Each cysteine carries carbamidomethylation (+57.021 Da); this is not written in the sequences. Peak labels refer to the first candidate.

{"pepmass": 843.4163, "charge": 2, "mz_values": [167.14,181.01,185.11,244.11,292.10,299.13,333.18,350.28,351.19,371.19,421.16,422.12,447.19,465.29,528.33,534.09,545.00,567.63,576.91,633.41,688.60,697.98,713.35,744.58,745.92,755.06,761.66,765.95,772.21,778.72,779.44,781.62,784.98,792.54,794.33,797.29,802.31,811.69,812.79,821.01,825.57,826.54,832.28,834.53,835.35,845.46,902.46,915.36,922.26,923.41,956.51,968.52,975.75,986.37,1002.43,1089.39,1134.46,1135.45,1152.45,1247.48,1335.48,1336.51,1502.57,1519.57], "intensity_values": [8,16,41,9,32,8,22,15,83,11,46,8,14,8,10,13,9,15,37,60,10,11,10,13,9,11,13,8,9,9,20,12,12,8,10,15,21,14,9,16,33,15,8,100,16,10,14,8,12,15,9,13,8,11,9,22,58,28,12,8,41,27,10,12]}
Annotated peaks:
- 834.53: parent-H2O++
- 351.19: y2
- 633.41: y11++
- 421.16: b3
- 185.11: y1
- 1335.48: b12
- 576.91: y10++
- 292.10: b2
- 1336.51: b12 iso1
- 333.18: y2-H2O
- 779.44: y6-H2O
- 923.41: y8-H2O
- 797.29: y6
- 534.09: b4
- 1152.45: y10
- 986.37: b9
- 697.98: y12++
- 528.33: y9++
- 832.28: b7
- 422.12: b3 iso1
Best candidate: YQELPNSGPPHDR(+10.01)R(+10.01)
Reliability: 0.99
Chemical formula: C59[13C]12H108N16[15N]8O23 | Precursor error: -0.2 ppm | Share of listed intensity explained: 51% | Bonds covered: 9 of 13 | From protein: Interferon-induced, double-stranded RNA-activated protein kinase (EIF2AK2, P19525) | Species: Homo sapiens | Order not shown by the fragments: Y1-Q2, N6-S7, P10-D12

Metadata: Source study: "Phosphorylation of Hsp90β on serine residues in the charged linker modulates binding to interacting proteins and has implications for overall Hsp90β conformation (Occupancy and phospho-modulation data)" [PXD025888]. This sample is of Homo sapiens origin. Spectra were acquired on Orbitrap Fusion. MS2 resolution: low (0.5 m/z tolerance).